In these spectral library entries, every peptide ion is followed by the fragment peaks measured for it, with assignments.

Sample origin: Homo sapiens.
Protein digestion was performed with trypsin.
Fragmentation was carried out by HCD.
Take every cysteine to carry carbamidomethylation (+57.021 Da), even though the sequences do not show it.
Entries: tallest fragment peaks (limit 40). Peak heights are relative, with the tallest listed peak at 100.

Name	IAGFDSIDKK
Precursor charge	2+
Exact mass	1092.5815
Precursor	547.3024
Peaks
120.0817|7 (immonium F)
123.9853|3
129.1032|10 (y1-H2O)
130.0869|4 (y1-NH3)
147.1140|5 (y1)
157.1343|39 (a2)
177.1029|8
185.1303|38 (b2)
242.1510|8 (b3)
245.3423|5
275.2086|28 (y2)
320.1245|5 (int(GFD))
361.2245|5
390.2359|7 (y3)
455.2390|13 (y8++)
490.7592|31 (y9++)
504.0321|5
590.3497|11 (y5)
635.2569|7
705.3784|25 (y6)
812.6367|6
908.5877|7
909.4720|100 (y8)
980.5076|57 (y9)
$$$$
Estimated probability: 0.99

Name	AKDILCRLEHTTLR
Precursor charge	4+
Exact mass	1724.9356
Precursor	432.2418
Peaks
104.0532|4
110.0717|26 (immonium H)
120.0810|37
129.1024|100
130.0865|7
136.0759|16
141.1023|5
147.1129|8
155.0814|5
175.1191|20 (y1)
183.1131|6 (b2-NH3)
200.1395|4 (b2)
201.1234|47
207.1128|13
208.9531|14
210.9503|17
218.1499|4
226.1187|7
229.1183|6
235.1072|7
275.1717|5
288.2027|5 (y2)
372.2241|29 (y3-NH3)
389.2506|12 (y3)
416.3279|31
429.2468|6
490.2997|12 (y4)
503.6058|4
560.3071|9
584.3057|7 (y9-H2O++)
593.3099|13 (y9++)
627.3565|6 (y5)
640.8474|13 (y10-H2O++)
649.8530|27 (y10++)
672.3514|4
706.3893|5 (y11++)
707.3791|5
760.4376|5
763.9103|6 (y12++)
900.4595|6
$$$$
Estimated probability: 0.99

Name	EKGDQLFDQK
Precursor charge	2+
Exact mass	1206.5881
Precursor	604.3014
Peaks
84.0451|8 (immonium E-H2O)
84.0814|32 (immonium K-NH3)
86.0973|11 (immonium L/I)
101.0715|6 (immonium Q)
102.0557|3 (a1)
110.0715|14
120.0814|6 (immonium F)
129.0661|6
129.1026|100 (y1-H2O)
130.0869|11 (y1-NH3)
136.0758|6
147.1133|20 (y1)
195.1129|3
222.1243|12
240.1345|49 (b2-H2O)
244.0929|5 (int(DQ))
244.1656|5
257.1613|22 (y2-H2O)
258.1450|48 (b2)
262.1517|7
275.1716|30 (y2)
301.1143|7 (int(GDQ))
379.2013|3
390.1996|14 (y3)
412.1826|9 (b4-H2O)
414.1976|5 (int(GDQL))
537.2681|16 (y4)
539.7808|8 (y9++)
560.2797|7
561.2709|6
586.7836|3
587.2829|3
595.2977|24 (precursor-H2O++)
650.3550|9 (y5)
761.3846|5 (y6-NH3)
804.3908|3
915.4238|10 (b8-H2O)
933.4306|11 (b8)
950.4597|30 (y8)
965.4179|5
$$$$
Estimated probability: 0.99